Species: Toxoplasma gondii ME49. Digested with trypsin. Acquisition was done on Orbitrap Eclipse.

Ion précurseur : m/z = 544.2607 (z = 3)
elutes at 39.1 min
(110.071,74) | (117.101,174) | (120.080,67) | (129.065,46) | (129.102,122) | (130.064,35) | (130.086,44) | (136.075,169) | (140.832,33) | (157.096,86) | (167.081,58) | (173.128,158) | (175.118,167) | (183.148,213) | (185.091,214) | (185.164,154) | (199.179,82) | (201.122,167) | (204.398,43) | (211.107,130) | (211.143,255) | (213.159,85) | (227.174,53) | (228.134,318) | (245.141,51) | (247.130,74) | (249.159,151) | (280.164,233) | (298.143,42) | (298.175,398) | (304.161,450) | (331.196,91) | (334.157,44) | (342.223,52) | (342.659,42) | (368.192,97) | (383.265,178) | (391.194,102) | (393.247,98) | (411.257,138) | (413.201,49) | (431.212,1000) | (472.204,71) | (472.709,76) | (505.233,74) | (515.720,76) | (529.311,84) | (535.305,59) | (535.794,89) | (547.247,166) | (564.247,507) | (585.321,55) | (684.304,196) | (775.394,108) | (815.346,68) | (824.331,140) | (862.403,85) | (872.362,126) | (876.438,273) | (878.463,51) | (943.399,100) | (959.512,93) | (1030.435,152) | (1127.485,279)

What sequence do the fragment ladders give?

The precursor has m/z 544.2607 and charge 3+, which gives a neutral mass of 1629.760 Da.

y ions, from the C-terminus, starting at water plus a proton (19.018):
y1 175.118: +156.100 = R
y2 304.161: +129.043 = E
y ion 547.247: +243.086 = possibly D + Q, or E + N, or G + W
y ion 684.304: +137.057 = H
y ion 815.346: +131.042 = M
y ion 872.362: +57.016 = G
y ion 943.399: +71.037 = A
y ion 1030.435: +87.036 = S
y ion 1127.485: +97.050 = P
From the end of the y ladder to the whole peptide (MH+): 503.28 = residues left unassigned

For the b series, read from the N-terminus and start from a proton (1.007):
b2 228.134: +227.127 = possibly A + R, or L/I + N, or Q + V
b3 391.194: +163.060 = Y

Across the two ladders, b 391.194 to the complement of y 1127.485: 113.10 = L/I

Combined: {227.127}YLPSAGMH{243.086}ER. These steps give only the mass of each gap. L is written for L/I.

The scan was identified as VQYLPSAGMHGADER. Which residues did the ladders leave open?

VQ accounts for the 227.127 gap (calc. 227.127).
GAD accounts for the 243.086 gap (calc. 243.086).
Its calculated mass is 1629.757 Da, and the precursor gives 1629.760.

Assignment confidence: 99%
Annotation:
m/z 564.247: y11^2
m/z 304.161: y2
m/z 298.175: int LPS
m/z 228.134: b2
m/z 1127.485: y11
m/z 280.164: int LPS-H2O
m/z 684.304: y6
m/z 136.075: Y immonium
m/z 175.118: y1
m/z 547.247: y5
m/z 1030.435: y10
m/z 211.107: b2-NH3
m/z 872.362: y8
m/z 391.194: b3
m/z 943.399: y9
m/z 515.720: y10^2
m/z 472.709: y9^2 isotope
m/z 110.071: H immonium
m/z 472.204: y9^2
m/z 815.346: y7
m/z 342.659: y6^2